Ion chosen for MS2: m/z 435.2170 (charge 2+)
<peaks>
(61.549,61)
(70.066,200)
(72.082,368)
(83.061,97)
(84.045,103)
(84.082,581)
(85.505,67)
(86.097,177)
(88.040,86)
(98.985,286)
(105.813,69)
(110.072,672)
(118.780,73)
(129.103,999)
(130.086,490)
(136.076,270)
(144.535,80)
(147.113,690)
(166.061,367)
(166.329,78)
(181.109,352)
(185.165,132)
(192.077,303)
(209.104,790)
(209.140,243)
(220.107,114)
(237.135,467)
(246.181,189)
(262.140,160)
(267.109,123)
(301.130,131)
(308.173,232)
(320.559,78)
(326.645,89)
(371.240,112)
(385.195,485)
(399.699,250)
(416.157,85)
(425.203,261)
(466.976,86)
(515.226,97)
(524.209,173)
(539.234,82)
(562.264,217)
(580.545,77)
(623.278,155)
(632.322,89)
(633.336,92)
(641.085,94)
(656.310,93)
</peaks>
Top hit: AHVHYDK
Certainty: almost certain
Runners-up: none
Modifications: none
Explained intensity: 64%
Backbone bonds with an ion: 6 of 6
Precursor neutral mass: 868.419 Da
Ion assignments:
72.082  imm(V)
84.082  imm(K-NH3)
88.040  imm(D)
110.072  imm(H)
129.103  y1-H2O
130.086  y1-NH3
136.076  imm(Y)
147.113  y1
181.109  a2
209.104  b2
209.140  int HV-CO
237.135  int HV
262.140  y2
301.130  int HY
308.173  b3
399.699  y6^2+
416.157  int HYD
425.203  y3
515.226  int VHYD
562.264  y4

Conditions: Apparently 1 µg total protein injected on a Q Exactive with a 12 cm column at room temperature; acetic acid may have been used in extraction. Proteins were cut into peptides with trypsin. Precursor fragmentation: HCD.